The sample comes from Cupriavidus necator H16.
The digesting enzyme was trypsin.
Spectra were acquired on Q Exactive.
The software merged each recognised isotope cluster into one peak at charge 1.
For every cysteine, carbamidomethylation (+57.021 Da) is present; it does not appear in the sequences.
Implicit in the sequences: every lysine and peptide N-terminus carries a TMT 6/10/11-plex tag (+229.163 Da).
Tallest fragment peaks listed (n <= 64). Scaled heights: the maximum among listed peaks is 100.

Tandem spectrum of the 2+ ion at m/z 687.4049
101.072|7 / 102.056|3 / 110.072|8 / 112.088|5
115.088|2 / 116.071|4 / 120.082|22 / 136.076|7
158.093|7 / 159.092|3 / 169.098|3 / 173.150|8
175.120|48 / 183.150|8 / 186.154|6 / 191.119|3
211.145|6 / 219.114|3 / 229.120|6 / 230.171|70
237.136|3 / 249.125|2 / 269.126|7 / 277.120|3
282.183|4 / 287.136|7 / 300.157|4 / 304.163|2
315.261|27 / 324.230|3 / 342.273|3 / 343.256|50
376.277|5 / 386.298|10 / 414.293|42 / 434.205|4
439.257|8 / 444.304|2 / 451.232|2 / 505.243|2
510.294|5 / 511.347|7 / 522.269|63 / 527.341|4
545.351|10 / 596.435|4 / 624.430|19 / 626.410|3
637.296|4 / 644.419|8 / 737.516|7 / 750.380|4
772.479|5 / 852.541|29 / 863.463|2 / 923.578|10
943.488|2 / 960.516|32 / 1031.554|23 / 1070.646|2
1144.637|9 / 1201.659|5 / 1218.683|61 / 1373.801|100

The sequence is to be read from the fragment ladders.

The precursor m/z of 687.4049 at charge 2+ translates to a neutral mass of 1372.795 Da.

From the C-terminus, the y series, with water plus one proton (19.018) as its origin:
y1 175.120: +156.102 = R
y2 304.163: +129.043 = E
y3 451.232: +147.069 = F
y4 522.269: +71.037 = A
y5 637.296: +115.027 = D
y6 750.380: +113.084 = L/I
y7 863.463: +113.083 = L/I
y8 960.516: +97.053 = P
y9 1031.554: +71.038 = A
Intact peptide (MH+) less the final y ion: 342.25 = L/I with the terminal +229.16

b ions: N-terminus first, starting mass one proton (1.007):
b1 343.256: +342.249 = L/I with the terminal +229.16
b2 414.293: +71.037 = A
b3 511.347: +97.054 = P
b4 624.430: +113.083 = L/I
b5 737.516: +113.086 = L/I
b6 852.541: +115.025 = D
b7 923.578: +71.037 = A
b8 1070.646: +147.068 = F
Between the last b ion and the whole peptide (MH+ - H2O): 285.15 = possibly E + R, or V + W

LAPILDAFER, calculated mass 1372.792 Da, is the peptide that was matched. Telling L from I takes more than these masses.

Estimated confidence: 99%
Ions assigned: 175.120 [y(1)]; 304.163 [y(2)]; 451.232 [y(3)]; 522.269 [y(4)]; 637.296 [y(5)]; 750.380 [y(6)]; 863.463 [y(7)]; 960.516 [y(8)]; 1031.554 [y(9)]; 343.256 [b(1)]; 414.293 [b(2)]; 511.347 [b(3)]; 624.430 [b(4)]; 737.516 [b(5)]; 852.541 [b(6)]; 923.578 [b(7)]; 1070.646 [b(8)]; 158.093 [y(1)-NH3]; 287.136 [y(2)-NH3]; 434.205 [y(3)-NH3]; 505.243 [y(4)-NH3]; 943.488 [y(8)-NH3]; 315.261 [a(1)]; 386.298 [a(2)]; 596.435 [a(4)]; 1373.801 [precursor]; 169.098 [int(AP)]; 183.150 [int(PI-CO)]; 191.119 [int(AF-CO)]; 211.145 [int(PI)]; 219.114 [int(AF)]; 229.120 [int(LD)]; 249.125 [int(FE-CO)]; 277.120 [int(FE)]; 282.183 [int(API)]; 300.157 [int(LDA)]; 324.230 [int(PIL)]; 439.257 [int(PILD)]; 510.294 [int(PILDA)]; 102.056 [imm(E)]; 112.088 [imm(R-NH3)]; 120.082 [imm(F)]; 230.171 [whole tag]